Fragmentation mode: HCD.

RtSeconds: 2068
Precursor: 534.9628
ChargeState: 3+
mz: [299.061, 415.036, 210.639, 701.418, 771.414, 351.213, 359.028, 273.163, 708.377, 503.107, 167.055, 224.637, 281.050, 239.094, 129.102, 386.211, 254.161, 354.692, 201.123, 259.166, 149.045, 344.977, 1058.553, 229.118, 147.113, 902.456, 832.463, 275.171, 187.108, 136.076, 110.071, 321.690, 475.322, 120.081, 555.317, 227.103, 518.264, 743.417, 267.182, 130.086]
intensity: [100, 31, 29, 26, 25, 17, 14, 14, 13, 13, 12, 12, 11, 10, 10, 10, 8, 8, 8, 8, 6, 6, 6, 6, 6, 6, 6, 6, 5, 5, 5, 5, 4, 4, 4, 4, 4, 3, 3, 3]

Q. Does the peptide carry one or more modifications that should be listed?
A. None to report.

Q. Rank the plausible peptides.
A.
1) PRPPPPEMPESLKK	99%

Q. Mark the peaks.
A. y1-H2O (129.102); y1-NH3 (130.086); y1 (147.113); b4++ (224.637); b2 (254.161); b5++ (273.163); b6++ (321.690); b3 (351.213); b7++ (386.211); y4 (475.322); PESLK internal (555.317); y6 (701.418); a7 (743.417); b7 (771.414); y7 (832.463); b8 (902.456); y9 (1058.553)